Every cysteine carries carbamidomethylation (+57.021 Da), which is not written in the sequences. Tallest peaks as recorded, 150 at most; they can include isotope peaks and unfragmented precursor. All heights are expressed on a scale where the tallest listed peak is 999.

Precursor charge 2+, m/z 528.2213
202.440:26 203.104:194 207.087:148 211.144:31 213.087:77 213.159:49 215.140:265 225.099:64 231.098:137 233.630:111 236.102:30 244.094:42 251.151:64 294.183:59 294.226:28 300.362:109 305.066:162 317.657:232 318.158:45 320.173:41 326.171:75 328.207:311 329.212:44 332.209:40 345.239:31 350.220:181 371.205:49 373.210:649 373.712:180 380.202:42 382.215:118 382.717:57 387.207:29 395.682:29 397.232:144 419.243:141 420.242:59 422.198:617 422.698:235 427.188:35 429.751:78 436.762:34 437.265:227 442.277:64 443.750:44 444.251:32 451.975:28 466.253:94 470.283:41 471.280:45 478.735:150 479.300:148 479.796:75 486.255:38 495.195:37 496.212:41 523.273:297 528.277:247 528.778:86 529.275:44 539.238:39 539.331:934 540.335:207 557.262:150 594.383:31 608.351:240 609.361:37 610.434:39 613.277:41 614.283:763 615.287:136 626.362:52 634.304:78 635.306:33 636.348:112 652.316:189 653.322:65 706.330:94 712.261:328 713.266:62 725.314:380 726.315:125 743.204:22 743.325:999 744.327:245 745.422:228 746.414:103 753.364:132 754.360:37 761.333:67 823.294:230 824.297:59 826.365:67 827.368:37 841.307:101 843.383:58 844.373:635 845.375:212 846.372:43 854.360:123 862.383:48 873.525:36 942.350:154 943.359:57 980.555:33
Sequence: LTEGCS[Phospho]FR[Label:13C(6)]
Estimated confidence: 0.99
PTMs: phosphorylation on S6 and a heavy SILAC label on R8; Formula: C34[13C]6H65N12O17PS; Calculated mass: 1054.4250 Da; Share of listed intensity explained: 34%; Bonds covered: 4 of 7; Order not shown by the fragments: G4-S6, F7-R8
Matched peaks:
| m/z | ion |
|---|---|
| 215.140 | b2 |
| 326.171 | b3-H2O |
| 328.207 | y2 |
| 329.212 | y2 13C |
| 397.232 | y3-H3PO4 |
| 557.262 | y4-H3PO4 |
| 614.283 | y5-H3PO4 |
| 615.287 | y5-H3PO4 13C |
| 712.261 | y5 |
| 713.266 | y5 13C |
| 743.325 | y6-H3PO4 |
| 744.327 | y6-H3PO4 13C |
| 823.294 | y6-H2O |
| 824.297 | y6-H2O 13C |
| 841.307 | y6 |
| 844.373 | y7-H3PO4 |
| 845.375 | y7-H3PO4 13C |
| 846.372 | y7-H3PO4 13C2 |
| 942.350 | y7 |
| 943.359 | y7 13C |

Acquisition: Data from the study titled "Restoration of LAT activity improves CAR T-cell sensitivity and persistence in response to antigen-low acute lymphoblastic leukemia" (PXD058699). The material is from Homo sapiens. Conditions of this sample: strain: Jurkat (CD22BBz CAR clone) co-incubated with NALM6; material: cells; time: 15 min co-incubation; extract: phosphopeptides (TiO2 and Fe-NTA enrichment); fraction: high pH fraction 11. Proteins were cut into peptides with trypsin. Setup: Q Exactive HF-X, HCD.